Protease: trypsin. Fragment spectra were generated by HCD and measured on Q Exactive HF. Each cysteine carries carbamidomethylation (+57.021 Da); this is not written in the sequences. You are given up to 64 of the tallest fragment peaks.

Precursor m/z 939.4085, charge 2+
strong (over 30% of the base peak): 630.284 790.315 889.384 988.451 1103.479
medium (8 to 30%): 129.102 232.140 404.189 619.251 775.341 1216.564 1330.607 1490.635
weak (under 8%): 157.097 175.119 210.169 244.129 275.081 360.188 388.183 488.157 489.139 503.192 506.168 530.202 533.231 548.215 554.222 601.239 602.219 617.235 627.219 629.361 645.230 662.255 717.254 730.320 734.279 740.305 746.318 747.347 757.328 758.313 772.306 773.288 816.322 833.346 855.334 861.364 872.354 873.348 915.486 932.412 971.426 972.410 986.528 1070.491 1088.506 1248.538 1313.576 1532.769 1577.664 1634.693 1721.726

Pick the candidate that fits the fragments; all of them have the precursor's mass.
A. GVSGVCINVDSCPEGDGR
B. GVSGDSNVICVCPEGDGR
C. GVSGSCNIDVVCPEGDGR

C; GVSGSCNIDVVCPEGDGR.

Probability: 0.99
Peaks accounted for:
129.102: a2
157.097: b2
175.119: y1
232.140: y2
244.129: b3
275.081: internal-CN
360.188: a5
388.183: b5
404.189: y4
503.192: internal-CNID
530.202: b6-H2O
533.231: y5
548.215: b6
630.284: y6
645.230: b7-NH3
662.255: b7
747.347: a8
757.328: b8-H2O
758.313: b8-NH3
772.306: y7-H2O
773.288: y7-NH3
775.341: b8
790.315: y7
861.364: y16 2+
872.354: b9-H2O
873.348: b9-NH3
889.384: y8
971.426: b10-H2O
972.410: b10-NH3
988.451: y9
1070.491: b11-H2O
1088.506: b11
1103.479: y10
1216.564: y11
1248.538: b12
1313.576: y12-NH3
1330.607: y12
1490.635: y13
1577.664: y14
1634.693: y15
1721.726: y16